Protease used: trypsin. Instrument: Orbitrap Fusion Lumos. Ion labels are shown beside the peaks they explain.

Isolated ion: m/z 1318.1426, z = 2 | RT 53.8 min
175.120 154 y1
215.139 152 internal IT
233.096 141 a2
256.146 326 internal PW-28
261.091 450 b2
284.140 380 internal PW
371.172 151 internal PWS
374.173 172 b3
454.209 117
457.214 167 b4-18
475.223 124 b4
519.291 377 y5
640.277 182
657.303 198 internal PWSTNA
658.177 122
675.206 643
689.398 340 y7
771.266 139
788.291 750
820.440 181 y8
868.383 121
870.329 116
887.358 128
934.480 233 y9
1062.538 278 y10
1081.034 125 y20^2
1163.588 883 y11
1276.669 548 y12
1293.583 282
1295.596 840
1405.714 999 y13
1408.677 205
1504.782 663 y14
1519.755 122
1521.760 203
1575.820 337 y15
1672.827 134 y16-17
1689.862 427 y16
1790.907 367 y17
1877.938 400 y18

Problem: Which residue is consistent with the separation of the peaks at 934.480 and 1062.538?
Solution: Observed 128.058, residue mass 128.059, matched to glutamine (Q).

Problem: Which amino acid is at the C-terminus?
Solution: Arginine, i.e. R.

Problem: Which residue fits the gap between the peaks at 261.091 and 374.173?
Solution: Gap of 113.082 observed, consistent with residue mass 113.084 for leucine or isoleucine (L/I).

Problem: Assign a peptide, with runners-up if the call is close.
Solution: EMITPWSTNAVEITQNMGISGISR
Est. probability: 99%
Close rivals: none in contention

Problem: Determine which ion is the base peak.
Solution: The signal at m/z 1405.714 corresponds to y13, namely the last 13 residues (EITQNMGISGISR), charge 1+.